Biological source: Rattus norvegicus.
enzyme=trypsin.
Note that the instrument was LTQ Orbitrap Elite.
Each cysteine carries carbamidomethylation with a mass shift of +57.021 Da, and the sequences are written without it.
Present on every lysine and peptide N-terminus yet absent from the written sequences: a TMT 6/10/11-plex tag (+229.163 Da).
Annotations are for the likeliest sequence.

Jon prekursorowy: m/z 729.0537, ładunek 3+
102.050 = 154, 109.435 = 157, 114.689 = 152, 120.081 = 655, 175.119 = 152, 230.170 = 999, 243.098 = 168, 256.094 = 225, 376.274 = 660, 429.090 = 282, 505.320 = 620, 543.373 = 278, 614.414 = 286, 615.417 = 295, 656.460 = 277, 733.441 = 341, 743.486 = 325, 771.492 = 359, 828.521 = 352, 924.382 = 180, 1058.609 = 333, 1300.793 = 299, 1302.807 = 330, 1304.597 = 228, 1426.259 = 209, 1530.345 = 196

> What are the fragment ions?
120.081: imm. F
230.170: tag ion
376.274: y(1)+
505.320: y(2)+
543.373: b(3)+
656.460: b(4)+
733.441: y(4)+
771.492: b(5)+
828.521: b(6)+
1058.609: b(8)+

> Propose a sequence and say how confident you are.
VTLLDGTEFSCDLEK
Reliability: almost certain

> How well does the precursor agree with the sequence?
The calculated m/z is 729.0536, so the error is +0.1 ppm.

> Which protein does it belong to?
Erythrocyte membrane protein band 4.1-like 2 (Epb41l2, A0A0G2K162), residues 217 to 231.

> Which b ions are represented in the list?
b3, b4, b5, b6 and b8.